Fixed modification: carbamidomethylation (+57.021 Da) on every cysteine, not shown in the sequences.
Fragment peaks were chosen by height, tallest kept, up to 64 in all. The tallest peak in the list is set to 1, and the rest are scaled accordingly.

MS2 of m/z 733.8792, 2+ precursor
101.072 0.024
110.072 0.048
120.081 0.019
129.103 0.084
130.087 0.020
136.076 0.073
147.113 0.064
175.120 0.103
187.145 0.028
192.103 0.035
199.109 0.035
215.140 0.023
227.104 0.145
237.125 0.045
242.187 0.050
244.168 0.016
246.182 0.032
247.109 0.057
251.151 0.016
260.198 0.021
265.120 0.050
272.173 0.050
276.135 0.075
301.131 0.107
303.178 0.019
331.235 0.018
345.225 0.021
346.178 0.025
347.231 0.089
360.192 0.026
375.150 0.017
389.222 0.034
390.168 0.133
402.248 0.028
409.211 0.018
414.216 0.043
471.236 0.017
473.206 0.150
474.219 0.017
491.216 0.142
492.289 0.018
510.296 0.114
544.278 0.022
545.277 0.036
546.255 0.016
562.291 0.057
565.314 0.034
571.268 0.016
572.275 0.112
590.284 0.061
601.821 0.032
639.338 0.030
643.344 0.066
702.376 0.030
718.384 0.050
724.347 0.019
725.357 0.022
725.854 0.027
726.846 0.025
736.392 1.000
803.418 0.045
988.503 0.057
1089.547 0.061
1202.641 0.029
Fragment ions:
* 175.120 = y1 +R
* 303.178 = y2 +Q
* 402.248 = y3 +V
* 565.314 = y4 +Y
* 702.376 = y5 +H
* 803.418 = y6 +T
* 988.503 = y8 +GQ
* 1089.547 = y9 +T
* 545.277 = y9 2+
* 1202.641 = y10 +L
* 601.821 = y10 2+
* 265.120 = b2 +YT
* 643.344 = y11-H2O 2+
* 247.109 = b2-H2O
* 360.192 = b3-H2O
* 237.125 = a2
* 725.357 = parent-NH3 2+
* 101.072 = imm Q
* 110.072 = imm H
* 136.076 = imm Y
* 725.854 = parent-NH3 2+ isotope
Proposed peptides:
- YTLTGQTHYVQR - 99%
Modifications: none | Error: +8.5 ppm | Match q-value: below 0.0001 | From protein: CDP-diacylglycerol--serine O-phosphatidyltransferase (CHO1, A0A1D8PF32) | Protein's organism: Candida albicans

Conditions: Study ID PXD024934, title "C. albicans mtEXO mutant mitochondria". Organism of origin: Candida albicans. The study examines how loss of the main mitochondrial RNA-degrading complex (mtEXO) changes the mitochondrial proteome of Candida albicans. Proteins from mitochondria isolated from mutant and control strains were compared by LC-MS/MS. The sample: material: isolated mitochondria; extract: FASP trypsin digest. The proteins were cleaved with trypsin. MS instrument: LTQ Orbitrap Elite | fragmentation: HCD.